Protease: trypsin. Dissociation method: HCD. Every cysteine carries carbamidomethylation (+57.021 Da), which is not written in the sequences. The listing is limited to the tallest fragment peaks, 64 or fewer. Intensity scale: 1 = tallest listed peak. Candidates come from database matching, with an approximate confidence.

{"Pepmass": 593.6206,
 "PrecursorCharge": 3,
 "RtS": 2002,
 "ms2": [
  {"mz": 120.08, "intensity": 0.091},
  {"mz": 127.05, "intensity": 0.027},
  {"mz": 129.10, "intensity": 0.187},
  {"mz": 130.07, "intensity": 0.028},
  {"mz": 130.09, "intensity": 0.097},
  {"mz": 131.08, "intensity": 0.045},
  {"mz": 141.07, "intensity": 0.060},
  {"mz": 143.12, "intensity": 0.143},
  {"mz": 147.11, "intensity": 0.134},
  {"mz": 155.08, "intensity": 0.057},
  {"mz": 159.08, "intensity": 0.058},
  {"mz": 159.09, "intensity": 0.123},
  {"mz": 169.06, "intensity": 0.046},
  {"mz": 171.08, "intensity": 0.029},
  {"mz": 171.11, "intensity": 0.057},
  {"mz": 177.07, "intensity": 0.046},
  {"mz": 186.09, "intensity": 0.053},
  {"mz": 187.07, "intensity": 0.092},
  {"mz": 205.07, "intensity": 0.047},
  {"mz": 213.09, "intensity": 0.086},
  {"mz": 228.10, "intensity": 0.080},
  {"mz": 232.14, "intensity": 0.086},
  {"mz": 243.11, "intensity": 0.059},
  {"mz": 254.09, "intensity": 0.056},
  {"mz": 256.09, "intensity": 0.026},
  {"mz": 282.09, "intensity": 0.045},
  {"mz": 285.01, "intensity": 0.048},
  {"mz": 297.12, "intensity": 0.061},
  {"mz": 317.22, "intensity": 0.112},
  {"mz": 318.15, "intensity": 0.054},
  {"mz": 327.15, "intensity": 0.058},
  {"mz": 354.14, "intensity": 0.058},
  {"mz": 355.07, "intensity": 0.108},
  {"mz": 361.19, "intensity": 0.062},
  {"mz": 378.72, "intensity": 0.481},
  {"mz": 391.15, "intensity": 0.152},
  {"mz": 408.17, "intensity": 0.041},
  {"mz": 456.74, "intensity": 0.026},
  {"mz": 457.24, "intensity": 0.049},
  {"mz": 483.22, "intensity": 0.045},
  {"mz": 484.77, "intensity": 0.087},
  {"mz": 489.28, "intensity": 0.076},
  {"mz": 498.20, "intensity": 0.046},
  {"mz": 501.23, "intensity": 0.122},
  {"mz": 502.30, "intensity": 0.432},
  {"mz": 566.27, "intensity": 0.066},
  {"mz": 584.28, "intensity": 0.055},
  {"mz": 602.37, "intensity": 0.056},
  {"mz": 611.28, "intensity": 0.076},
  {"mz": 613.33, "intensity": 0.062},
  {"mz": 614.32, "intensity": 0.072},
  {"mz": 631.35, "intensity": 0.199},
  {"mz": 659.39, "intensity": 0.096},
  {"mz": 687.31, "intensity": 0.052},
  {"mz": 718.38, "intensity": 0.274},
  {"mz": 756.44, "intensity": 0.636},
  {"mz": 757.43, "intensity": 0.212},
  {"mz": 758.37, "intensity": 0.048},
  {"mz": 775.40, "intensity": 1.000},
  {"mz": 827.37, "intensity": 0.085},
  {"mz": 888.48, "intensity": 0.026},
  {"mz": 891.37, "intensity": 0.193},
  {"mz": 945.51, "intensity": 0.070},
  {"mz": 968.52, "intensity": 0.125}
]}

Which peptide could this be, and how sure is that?
M(ox)GWKEGEGLGSEGQGIK
ID confidence: near certain, 99%

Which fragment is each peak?
775.40  y8
502.30  y5
718.38  y7
631.35  y6
891.37  b8
129.10  y1-18
391.15  b3
143.12  GL-28 internal
147.11  y1
159.09  Imm-W
501.23  b4-18
317.22  y3
130.09  y1-17
187.07  EG internal
827.37  b8-64
614.32  y6-17
945.51  y10
613.33  y6-18
141.07  b2-64
243.11  GQG internal
327.15  b3-64
159.08  EG-28 internal
171.11  GL internal
186.09  GQ internal
758.37  y8-17
205.07  b2
177.07  a2
169.06  EG-18 internal
888.48  y9

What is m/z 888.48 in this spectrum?
Peak at m/z 888.48, assigned y9: the last 9 residues (LGSEGQGIK), charge 1+.

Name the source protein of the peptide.
SURP and G-patch domain-containing protein 1 (SUGP1, Q8IWZ8), residues 573 to 589.

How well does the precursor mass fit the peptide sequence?
The deviation from the calculated m/z of 593.6174 is +5.3 ppm.

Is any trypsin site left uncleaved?
1, after K4.